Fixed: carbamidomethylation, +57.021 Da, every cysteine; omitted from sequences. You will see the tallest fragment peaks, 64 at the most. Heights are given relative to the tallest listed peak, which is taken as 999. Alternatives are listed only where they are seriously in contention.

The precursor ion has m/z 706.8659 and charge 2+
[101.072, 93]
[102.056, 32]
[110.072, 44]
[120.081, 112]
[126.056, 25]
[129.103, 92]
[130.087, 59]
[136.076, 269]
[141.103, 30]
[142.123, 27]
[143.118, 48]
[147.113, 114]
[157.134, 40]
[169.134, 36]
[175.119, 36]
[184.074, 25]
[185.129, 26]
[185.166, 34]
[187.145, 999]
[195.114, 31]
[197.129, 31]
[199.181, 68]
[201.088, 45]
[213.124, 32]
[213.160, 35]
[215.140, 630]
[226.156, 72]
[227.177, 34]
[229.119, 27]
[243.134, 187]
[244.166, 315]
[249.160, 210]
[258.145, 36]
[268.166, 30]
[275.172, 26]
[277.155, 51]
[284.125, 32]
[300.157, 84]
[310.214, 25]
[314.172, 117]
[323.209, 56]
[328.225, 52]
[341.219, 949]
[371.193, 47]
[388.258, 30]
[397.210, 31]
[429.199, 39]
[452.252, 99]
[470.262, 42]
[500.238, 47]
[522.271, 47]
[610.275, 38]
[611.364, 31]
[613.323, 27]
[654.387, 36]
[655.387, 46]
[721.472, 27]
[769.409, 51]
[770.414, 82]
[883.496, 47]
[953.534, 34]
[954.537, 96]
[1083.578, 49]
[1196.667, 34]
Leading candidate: YLFDMANGLIQK
Confidence: fairly confident
PTMs: none; Calculated mass: 1411.7170 Da; Mass error: +0.2 ppm; Explained intensity: 18%; Backbone bonds with an ion: 4 of 11; Organism: Neurospora crassa; Neutral mass: 1411.717 Da
Fragment annotation: 101.072 imm Q; 120.081 imm F; 129.103 y1-H2O; 130.087 y1-NH3; 136.076 imm Y; 147.113 y1; 249.160 a2; 258.145 y2-NH3; 275.172 y2; 277.155 b2; 388.258 y3; 655.387 y6-NH3

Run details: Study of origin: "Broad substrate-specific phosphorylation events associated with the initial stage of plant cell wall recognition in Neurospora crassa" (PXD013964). The specimen is from Neurospora crassa. Digestion was done with trypsin. Run on Q Exactive.